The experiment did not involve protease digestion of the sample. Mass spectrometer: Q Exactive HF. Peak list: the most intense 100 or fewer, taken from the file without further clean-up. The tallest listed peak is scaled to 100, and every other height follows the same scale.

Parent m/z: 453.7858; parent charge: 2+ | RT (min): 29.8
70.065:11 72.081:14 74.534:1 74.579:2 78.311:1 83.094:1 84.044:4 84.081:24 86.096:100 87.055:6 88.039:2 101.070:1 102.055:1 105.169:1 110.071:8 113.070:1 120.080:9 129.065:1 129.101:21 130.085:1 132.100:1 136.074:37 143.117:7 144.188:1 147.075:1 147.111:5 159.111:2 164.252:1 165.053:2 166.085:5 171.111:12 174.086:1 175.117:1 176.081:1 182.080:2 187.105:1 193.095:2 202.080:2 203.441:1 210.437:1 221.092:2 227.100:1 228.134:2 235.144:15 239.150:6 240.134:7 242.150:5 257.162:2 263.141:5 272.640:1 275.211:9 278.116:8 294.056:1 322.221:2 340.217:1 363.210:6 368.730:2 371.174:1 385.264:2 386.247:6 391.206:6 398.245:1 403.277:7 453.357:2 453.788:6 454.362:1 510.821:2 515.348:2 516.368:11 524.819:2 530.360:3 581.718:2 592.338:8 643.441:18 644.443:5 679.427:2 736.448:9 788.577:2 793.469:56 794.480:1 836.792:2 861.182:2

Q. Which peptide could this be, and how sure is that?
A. LGGYIQKK
Certainty: secure, 99%
Could also be: nothing close

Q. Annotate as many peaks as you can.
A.
immonium Q-NH3	84.044
immonium K-NH3	84.081
immonium L/I	86.096
immonium Q	101.070
y1-H2O	129.101
y1-NH3	130.085
immonium Y	136.074
a2	143.117
y1	147.111
b2	171.111
int GY	221.092
b3	228.134
int IQ	242.150
int QK	257.162
y2	275.211
int GGY	278.116
y5^2+	340.217
a4	363.210
y6^2+	368.730
y3-H2O	385.264
y3-NH3	386.247
b4	391.206
y3	403.277
p^2+	453.788
y4	516.368
y5	679.427
y6	736.448
y7	793.469
y7 M+1	794.480

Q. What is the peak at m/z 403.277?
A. The peak at m/z 403.277 belongs to y3, i.e. the last 3 residues (QKK), charge 1+.

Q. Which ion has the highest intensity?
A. Peak at m/z 86.096, assigned immonium L/I: the immonium ion of leucine or isoleucine.

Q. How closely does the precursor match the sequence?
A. The calculated m/z equals 453.7740; accordingly, the error equals +26.0 ppm.